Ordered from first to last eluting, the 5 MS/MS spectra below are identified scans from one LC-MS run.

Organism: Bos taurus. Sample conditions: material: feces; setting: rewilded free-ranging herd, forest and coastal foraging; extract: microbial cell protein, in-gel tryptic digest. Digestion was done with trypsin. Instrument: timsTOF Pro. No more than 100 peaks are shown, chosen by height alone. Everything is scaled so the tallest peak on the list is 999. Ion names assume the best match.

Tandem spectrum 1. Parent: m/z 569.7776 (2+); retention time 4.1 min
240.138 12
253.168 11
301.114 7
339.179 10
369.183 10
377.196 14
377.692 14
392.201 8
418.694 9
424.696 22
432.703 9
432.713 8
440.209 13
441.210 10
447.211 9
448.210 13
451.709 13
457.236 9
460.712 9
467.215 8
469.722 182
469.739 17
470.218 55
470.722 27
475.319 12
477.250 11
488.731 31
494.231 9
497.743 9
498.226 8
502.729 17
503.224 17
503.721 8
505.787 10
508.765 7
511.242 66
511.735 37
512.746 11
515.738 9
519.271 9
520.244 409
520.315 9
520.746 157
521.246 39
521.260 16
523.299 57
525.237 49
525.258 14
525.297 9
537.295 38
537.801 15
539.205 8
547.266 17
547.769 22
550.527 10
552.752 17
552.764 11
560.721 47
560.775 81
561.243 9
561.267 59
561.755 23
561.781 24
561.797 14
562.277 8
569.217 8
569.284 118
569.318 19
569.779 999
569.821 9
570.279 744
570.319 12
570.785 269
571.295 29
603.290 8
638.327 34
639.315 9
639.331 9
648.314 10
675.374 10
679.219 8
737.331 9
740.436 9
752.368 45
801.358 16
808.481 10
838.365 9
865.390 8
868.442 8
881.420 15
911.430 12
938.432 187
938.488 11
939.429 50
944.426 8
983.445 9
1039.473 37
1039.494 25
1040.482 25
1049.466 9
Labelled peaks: 240.138 b3-H2O | 301.114 int(GEN) | 369.183 b4-H2O | 432.703 y6-NH3 2+ | 460.712 y7-H2O 2+ | 469.722 y7 2+ | 511.242 y8-H2O 2+ | 511.735 y8-NH3 2+ | 520.244 y8 2+ | 520.746 y8 2+ isotope | 521.246 y8 2+ 2nd isotope | 523.299 y3 | 560.775 parent-H2O 2+ | 561.267 parent-NH3 2+ | 569.779 parent 2+ | 570.279 parent 2+ isotope | 570.785 parent 2+ 2nd isotope | 638.327 y4 | 639.331 y4 isotope | 752.368 y5 | 881.420 y6 | 938.432 y7 | 939.429 y7 isotope | 1039.473 y8 | 1040.482 y8 isotope
Peptide candidates:
- VTGENDK[Carbamidomethyl]YR - 90%
Mods: carbamidomethylation on K7
Elemental formula: C47H75N15O18
Monoisotopic mass: 1137.5415 Da
Bond coverage: 6 of 8
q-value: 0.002

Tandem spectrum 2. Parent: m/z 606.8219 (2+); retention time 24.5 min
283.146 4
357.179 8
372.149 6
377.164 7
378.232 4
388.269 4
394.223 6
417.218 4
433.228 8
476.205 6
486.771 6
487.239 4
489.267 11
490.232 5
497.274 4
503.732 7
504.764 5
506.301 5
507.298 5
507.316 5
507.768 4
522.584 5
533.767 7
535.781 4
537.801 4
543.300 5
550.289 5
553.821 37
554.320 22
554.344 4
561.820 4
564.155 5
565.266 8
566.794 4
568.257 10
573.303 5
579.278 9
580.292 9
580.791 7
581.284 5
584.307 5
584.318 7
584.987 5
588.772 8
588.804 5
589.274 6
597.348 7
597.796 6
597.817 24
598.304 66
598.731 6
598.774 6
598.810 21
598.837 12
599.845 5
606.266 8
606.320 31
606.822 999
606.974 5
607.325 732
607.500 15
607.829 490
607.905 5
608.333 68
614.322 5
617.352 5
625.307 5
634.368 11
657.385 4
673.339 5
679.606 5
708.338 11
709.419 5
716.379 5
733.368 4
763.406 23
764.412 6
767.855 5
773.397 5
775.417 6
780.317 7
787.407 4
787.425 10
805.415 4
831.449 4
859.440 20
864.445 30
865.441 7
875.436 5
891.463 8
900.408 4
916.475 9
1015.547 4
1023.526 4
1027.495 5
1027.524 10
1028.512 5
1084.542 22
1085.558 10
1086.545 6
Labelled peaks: 506.301 y4 | 533.767 y9-H2O 2+ | 579.278 b5 | 597.817 parent-H2O 2+ | 598.304 parent-NH3 2+ | 598.810 parent-NH3 2+ isotope | 606.822 parent 2+ | 607.325 parent 2+ isotope | 607.829 parent 2+ 2nd isotope | 608.333 parent 2+ 3rd isotope | 617.352 y5-NH3 | 634.368 y5 | 763.406 y6 | 764.412 y6 isotope | 864.445 y7 | 865.441 y7 isotope | 891.463 b8 | 1027.524 y8 | 1084.542 y9
Peptide candidates:
- KGYTQ[Deamidated]QLAFR - 99%
Mods: deamidation on Q5
Elemental formula: C55H85N15O16
Monoisotopic mass: 1211.6299 Da
Bond coverage: 7 of 9
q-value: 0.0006

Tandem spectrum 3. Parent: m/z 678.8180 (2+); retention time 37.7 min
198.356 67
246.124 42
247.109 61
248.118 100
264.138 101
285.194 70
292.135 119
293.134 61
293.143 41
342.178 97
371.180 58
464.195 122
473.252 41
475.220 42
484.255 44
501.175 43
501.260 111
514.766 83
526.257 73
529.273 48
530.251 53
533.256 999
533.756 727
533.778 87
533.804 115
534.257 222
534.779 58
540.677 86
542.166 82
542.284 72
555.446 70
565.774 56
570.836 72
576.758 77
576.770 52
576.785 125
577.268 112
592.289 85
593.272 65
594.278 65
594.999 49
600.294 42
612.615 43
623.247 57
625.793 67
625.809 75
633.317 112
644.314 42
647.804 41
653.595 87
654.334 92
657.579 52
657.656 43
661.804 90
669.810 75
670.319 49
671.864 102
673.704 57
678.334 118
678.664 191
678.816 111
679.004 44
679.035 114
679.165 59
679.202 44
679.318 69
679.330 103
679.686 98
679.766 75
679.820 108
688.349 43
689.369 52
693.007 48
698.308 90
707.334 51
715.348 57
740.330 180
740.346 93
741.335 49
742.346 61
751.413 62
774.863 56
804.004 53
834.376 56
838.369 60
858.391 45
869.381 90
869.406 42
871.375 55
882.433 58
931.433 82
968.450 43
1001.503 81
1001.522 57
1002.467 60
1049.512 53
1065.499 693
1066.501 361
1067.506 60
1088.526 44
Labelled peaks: 264.138 a2 | 292.135 b2 | 501.260 y9-CH4SO 2+ | 529.273 y5-CH4SO | 533.256 y9 2+ | 533.756 y9 2+ isotope | 534.257 y9 2+ 2nd isotope | 576.770 y10 2+ | 593.272 y5 | 669.810 parent-H2O 2+ | 678.816 parent 2+ | 740.346 y6 | 869.381 y7 | 968.450 y8 | 1001.503 y9-CH4SO | 1065.499 y9 | 1066.501 y9 isotope | 1067.506 y9 2nd isotope
Peptide candidates:
- [Carbamidomethyl]-FSPVEFGNM[Oxidation]QK - 85%
- anything else - 15%
Mods: carbamidomethylation on the N-terminus and oxidation on M9
Elemental formula: C60H89N15O19S
Monoisotopic mass: 1355.6180 Da
Bond coverage: 6 of 10
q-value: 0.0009

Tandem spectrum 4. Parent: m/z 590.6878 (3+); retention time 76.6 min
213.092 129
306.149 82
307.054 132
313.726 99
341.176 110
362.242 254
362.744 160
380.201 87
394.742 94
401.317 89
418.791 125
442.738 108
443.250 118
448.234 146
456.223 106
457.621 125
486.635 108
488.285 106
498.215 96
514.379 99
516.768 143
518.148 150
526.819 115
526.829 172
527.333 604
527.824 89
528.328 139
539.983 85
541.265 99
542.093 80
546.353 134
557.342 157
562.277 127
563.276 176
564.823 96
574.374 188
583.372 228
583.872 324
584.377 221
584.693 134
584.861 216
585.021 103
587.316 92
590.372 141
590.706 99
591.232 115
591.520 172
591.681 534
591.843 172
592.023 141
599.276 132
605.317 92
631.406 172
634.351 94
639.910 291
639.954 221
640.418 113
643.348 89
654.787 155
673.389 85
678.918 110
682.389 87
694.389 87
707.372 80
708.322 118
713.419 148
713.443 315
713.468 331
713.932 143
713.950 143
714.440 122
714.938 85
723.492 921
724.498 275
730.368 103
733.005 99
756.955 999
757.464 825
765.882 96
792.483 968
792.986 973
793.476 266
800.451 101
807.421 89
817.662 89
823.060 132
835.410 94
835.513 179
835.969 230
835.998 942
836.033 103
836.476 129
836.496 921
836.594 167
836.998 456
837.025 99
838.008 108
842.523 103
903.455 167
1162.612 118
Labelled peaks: 313.726 y5 2+ | 418.791 y7 2+ | 443.250 int(LLSQ[Deamidated]) | 526.829 y9 2+ | 574.374 y10-H2O 2+ | 583.372 y10 2+ | 583.872 y10 2+ isotope | 584.377 y10 2+ 2nd isotope | 584.693 parent-H2O 3+ | 587.316 b6-H2O | 631.406 y11-NH3 2+ | 639.910 y11 2+ | 713.443 y12 2+ | 713.950 y12 2+ isotope | 723.492 y6 | 724.498 y6 isotope | 756.955 y13 2+ | 792.483 y14 2+ | 792.986 y14 2+ isotope | 835.998 y15 2+ | 836.496 y15 2+ isotope | 836.998 y15 2+ 2nd isotope
Peptide candidates:
- VSASFLLSQ[Deamidated]LPILKPR - 95%
Mods: deamidation on Q9
Elemental formula: C83H140N20O22
Monoisotopic mass: 1769.0451 Da
Bond coverage: 10 of 15
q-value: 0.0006

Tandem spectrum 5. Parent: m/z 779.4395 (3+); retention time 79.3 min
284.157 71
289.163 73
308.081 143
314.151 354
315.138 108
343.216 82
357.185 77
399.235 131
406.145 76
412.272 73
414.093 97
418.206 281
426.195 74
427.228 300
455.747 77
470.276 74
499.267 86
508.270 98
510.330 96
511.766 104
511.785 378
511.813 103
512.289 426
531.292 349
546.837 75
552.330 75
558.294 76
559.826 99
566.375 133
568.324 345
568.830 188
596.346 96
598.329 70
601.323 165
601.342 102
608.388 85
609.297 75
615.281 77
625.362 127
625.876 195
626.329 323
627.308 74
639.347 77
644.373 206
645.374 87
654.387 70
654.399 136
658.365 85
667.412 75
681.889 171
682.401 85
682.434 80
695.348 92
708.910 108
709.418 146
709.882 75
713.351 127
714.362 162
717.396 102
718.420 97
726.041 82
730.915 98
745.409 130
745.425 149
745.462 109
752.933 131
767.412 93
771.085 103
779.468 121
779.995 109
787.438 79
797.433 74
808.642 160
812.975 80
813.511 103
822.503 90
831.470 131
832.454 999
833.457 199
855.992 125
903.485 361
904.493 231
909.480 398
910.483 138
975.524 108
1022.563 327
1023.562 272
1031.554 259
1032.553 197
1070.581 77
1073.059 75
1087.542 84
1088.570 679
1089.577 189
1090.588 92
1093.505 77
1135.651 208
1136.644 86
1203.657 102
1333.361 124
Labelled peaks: 289.163 y2 | 314.151 b3 | 399.235 a4 | 418.206 y3 | 427.228 b4 | 531.292 y4 | 598.329 a6 | 601.323 y12 2+ | 609.297 b6-NH3 | 626.329 b6 | 644.373 y5 | 645.374 y5 isotope | 695.348 b7-H2O | 713.351 b7 | 745.425 y6 | 832.454 y7 | 833.457 y7 isotope | 855.992 y17 2+ | 903.485 y8 | 904.493 y8 isotope | 909.480 b9 | 910.483 b9 isotope | 1022.563 b10 | 1023.562 b10 isotope | 1031.554 y10 | 1032.553 y10 isotope | 1070.581 y11-H2O | 1088.570 y11 | 1089.577 y11 isotope | 1090.588 y11 2nd isotope | 1135.651 b11
Peptide candidates:
- NAQIAQSPVLLLGGAASTLLQ[Deamidated]NR - 85%
- NAQIAQSPVLLLGGAASTLLQN[Deamidated]R - 10%
Same sequence; the site is what is uncertain.
Mods: deamidation on Q21
Elemental formula: C101H174N30O33
Monoisotopic mass: 2335.2860 Da
Bond coverage: 16 of 22
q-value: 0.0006